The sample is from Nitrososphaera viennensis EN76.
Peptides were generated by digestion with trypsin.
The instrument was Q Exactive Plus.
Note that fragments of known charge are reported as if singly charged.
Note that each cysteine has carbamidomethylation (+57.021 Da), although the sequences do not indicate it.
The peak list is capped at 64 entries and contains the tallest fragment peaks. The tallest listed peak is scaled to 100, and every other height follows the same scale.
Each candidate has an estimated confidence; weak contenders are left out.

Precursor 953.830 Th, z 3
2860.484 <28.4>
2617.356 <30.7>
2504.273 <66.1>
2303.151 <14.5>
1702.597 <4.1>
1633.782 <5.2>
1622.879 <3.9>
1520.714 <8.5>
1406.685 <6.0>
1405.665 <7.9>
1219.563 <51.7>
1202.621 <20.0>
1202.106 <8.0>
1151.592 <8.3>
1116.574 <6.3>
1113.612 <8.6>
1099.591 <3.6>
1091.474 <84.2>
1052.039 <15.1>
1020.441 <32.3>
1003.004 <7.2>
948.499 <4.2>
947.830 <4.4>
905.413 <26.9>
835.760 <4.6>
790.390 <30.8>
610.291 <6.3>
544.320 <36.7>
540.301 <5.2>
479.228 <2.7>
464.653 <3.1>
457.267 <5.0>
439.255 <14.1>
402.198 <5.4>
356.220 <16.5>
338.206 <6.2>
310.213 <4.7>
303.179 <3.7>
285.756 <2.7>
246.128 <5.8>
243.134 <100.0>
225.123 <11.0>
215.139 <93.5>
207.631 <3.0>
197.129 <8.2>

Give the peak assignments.
- 303.179: y2 +QR
- 544.320: y4 +QI
- 790.390: y6 +MD
- 905.413: y7 +D
- 1020.441: y8 +D
- 1091.474: y9 +A
- 1219.563: y10 +K
- 610.291: y10++
- 1405.665: y12 +SV
- 1520.714: y13 +D
- 1633.782: y14 +L
- 1052.039: y18++
- 1151.592: y20++ +AQ
- 1202.106: y21++ +T
- 2504.273: y22 +T
- 2617.356: y23 +I
- 243.134: b2 +EI
- 356.220: b3 +I
- 457.267: b4 +T
- 1113.612: b10
- 225.123: b2-H2O
- 338.206: b3-H2O
- 439.255: b4-H2O
- 540.301: b5-H2O
- 1622.879: b15-H2O
- 215.139: a2
- 947.830: precursor-H2O+++
- 402.198: int TTAQ

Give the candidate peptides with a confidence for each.
  EIITTAQVKEILDSVKADDMDQIQR, 99%

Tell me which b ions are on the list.
b2, b3, b4 and b10.